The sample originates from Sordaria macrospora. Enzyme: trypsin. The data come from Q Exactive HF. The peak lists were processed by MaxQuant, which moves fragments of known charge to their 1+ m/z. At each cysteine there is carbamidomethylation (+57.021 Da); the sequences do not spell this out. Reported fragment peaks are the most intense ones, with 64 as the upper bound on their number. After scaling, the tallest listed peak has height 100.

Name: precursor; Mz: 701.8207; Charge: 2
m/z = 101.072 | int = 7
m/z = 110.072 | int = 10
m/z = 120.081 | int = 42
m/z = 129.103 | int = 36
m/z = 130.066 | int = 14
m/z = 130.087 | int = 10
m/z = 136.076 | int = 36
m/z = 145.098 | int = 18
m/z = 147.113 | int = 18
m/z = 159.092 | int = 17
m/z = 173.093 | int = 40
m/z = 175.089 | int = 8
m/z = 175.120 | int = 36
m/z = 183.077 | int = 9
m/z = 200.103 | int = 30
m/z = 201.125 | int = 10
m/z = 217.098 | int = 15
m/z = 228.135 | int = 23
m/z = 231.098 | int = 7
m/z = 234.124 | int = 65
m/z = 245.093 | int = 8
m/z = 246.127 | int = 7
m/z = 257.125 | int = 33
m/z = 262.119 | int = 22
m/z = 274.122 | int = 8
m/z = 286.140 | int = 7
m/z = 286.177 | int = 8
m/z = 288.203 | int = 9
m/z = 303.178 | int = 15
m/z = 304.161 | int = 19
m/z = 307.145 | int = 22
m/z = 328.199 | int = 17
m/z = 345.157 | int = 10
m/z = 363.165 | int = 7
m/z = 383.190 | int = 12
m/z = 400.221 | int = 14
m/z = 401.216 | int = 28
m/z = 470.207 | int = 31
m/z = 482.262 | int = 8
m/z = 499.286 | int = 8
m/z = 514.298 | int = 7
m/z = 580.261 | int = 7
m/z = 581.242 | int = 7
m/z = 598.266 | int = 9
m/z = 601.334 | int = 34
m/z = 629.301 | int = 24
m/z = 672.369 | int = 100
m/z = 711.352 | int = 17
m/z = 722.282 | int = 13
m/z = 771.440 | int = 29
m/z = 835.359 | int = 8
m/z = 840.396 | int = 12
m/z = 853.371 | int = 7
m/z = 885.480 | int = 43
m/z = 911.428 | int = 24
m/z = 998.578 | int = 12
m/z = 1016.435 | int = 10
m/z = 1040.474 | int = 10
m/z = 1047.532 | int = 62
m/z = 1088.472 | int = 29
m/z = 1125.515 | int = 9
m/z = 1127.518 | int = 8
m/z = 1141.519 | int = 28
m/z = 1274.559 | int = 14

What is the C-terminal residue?
Lysine (K).

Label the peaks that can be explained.
234.12: a2, 120.08: Imm-F, 136.08: Imm-Y, 129.10: y1-18, 470.21: y3, 1141.52: y9, 911.43: y7, 307.15: y2, 262.12: b2, 147.11: y1, 711.35: y5, 840.40: y6, 345.16: b3-18, 1040.47: y8, 130.09: y1-17, 598.27: y4, 245.09: b2-17, 363.17: b3, 581.24: y4-17, 101.07: Imm-Q

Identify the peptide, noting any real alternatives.
NFTEAELQYCK, high

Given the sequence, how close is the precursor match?
A theoretical m/z of 701.8190 puts the error at +2.4 ppm.